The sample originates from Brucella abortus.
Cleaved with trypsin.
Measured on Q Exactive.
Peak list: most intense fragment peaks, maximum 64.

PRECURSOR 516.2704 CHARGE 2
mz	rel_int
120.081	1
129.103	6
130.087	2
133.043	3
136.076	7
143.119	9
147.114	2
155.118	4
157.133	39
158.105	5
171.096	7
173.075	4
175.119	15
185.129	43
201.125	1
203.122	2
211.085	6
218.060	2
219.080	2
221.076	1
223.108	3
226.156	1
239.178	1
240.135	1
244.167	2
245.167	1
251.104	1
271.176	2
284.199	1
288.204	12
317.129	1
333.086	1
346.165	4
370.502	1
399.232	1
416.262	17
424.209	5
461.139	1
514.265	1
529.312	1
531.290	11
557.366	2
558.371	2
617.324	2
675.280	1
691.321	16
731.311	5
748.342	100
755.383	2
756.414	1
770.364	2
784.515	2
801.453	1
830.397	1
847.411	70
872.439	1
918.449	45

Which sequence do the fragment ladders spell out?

Charge 2+ and m/z 516.2704 put the neutral mass of the precursor at 1030.526 Da.

Here is the y series, read from the C-terminus and starting from water plus a proton (19.018):
y1 175.119: +156.101 = R
y2 288.204: +113.085 = L/I
y3 416.262: +128.058 = Q
y4 531.290: +115.028 = D
y5 691.321: +160.031 = C(+57.02)
y6 748.342: +57.021 = G
y7 847.411: +99.069 = V
y8 918.449: +71.038 = A
MH+ exceeds the last y ion by 113.08, corresponding to L/I

Beginning at a proton (1.007), read the b ions from the N-terminus:
b2 185.129: +184.122 = a gap, perhaps A + L/I
b3 284.199: +99.070 = V

Matched peptide: IAVGC(+57.02)DQLR. Calculated mass: 1030.523 Da. Note that the steps do not separate L from I.

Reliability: 0.99
Fragment assignments:
Imm-C(cam)	133.043
a(2)	157.133
y(1)	175.119
b(2)	185.129
int GC(+57.02)	218.060
y(2)-NH3	271.176
b(3)	284.199
y(2)	288.204
int VGC(+57.02)	317.129
int GC(+57.02)D	333.086
y(5)++	346.165
y(3)-NH3	399.232
y(3)	416.262
y(7)++	424.209
y(4)-NH3	514.265
y(4)	531.290
y(5)	691.321
y(6)-NH3	731.311
y(6)	748.342
y(7)	847.411
y(8)	918.449